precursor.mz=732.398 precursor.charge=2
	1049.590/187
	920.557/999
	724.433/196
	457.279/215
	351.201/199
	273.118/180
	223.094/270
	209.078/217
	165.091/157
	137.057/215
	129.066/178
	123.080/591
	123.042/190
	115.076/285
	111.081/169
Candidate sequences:
1) TNGAAEPVFLLFGK, probability 90%
Calculated mass: 1462.7820 Da; Share of listed intensity explained: 51%; Bonds covered: 5 of 13; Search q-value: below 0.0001; Source protein: NAD-dependent epimerase/dehydratase (EZY22, A2PZD2); Protein positions: 6-19; Residues whose order the peaks leave open: T1-G3, P7-V8, F9-L11, F12-K14
Fragment ions:
920.557: y8
457.279: PVFL internal
351.201: y3
724.433: y6
1049.590: y9
273.118: b3
129.066: GA internal

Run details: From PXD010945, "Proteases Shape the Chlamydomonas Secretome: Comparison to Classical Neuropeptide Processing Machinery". This one is from Chlamydomonas reinhardtii. Conditions of this sample: material: soluble secretome of mating gametes; extract: SDS-PAGE gel slice, tryptic digest. Proteolysis was carried out with trypsin. MS used: Orbitrap Fusion.